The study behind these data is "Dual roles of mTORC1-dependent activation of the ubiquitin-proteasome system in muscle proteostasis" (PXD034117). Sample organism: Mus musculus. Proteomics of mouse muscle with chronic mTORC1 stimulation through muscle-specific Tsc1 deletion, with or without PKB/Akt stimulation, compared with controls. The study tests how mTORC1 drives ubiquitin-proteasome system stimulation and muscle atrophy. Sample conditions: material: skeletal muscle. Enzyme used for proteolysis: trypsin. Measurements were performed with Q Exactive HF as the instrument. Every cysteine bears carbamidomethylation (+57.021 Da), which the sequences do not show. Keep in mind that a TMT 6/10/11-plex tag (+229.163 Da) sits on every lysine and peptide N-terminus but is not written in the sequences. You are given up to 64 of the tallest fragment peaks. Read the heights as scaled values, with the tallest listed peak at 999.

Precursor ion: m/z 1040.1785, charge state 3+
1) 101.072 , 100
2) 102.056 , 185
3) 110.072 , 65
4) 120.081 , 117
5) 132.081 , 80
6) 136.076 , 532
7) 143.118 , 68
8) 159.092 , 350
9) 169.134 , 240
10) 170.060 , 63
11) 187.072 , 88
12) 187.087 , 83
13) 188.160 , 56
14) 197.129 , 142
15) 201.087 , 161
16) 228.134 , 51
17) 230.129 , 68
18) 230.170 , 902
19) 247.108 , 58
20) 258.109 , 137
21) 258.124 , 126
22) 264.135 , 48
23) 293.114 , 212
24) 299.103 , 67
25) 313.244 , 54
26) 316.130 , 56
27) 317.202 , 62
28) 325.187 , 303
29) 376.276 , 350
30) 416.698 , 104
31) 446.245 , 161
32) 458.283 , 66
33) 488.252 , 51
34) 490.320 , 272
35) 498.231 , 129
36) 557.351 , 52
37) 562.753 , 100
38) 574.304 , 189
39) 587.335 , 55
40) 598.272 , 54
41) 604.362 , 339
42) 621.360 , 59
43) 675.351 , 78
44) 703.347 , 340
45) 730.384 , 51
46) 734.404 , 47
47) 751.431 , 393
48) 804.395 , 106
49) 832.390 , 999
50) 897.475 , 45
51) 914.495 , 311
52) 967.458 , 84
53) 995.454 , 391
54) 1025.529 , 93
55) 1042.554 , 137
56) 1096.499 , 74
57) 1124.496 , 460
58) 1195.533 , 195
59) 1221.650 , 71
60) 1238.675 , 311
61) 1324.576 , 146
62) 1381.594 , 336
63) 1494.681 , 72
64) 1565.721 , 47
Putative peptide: SEQEEYEAEGIAWEPVQYFNNK (prob. 99%)
Modified residues: only the fixed ones
Formula: C135[13C]8H206N30[15N]2O46
Calculated mass: 3117.4973 Da
Precursor mass error: +5.2 ppm
Explained intensity: 89%
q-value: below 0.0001
Source protein: Unconventional myosin-Ic (Myo1c, Q9WTI7)
Order not shown by the fragments: W13-E14, P15-V16
What each peak is:
mz,ion
832.390,b5
230.170,tag ion
136.076,imm Y
1124.496,b7
751.431,y4
995.454,b6
376.276,y1
159.092,imm W
703.347,b4
604.362,y3
1381.594,b10
1238.675,y8
914.495,y5
325.187,internal PVQ
490.320,y2
169.134,internal PV-CO
293.114,internal EY
1195.533,b8
574.304,b3
102.056,imm E
201.087,internal EA
446.245,b2
1324.576,b9
197.129,internal PV
1042.554,y6
258.109,internal EQ
258.124,internal AW
120.081,imm F
804.395,a5
101.072,imm Q
1025.529,y6-NH3
187.072,internal EG
967.458,a6
675.351,y9-H2O²⁺
1096.499,a7
1494.681,b11
1221.650,y8-NH3
230.129,internal AW-CO
317.202,b1
316.130,internal WE
587.335,y3-NH3
228.134,internal VQ
488.252,internal PVQY
734.404,y4-NH3
1565.721,b12
897.475,y5-NH3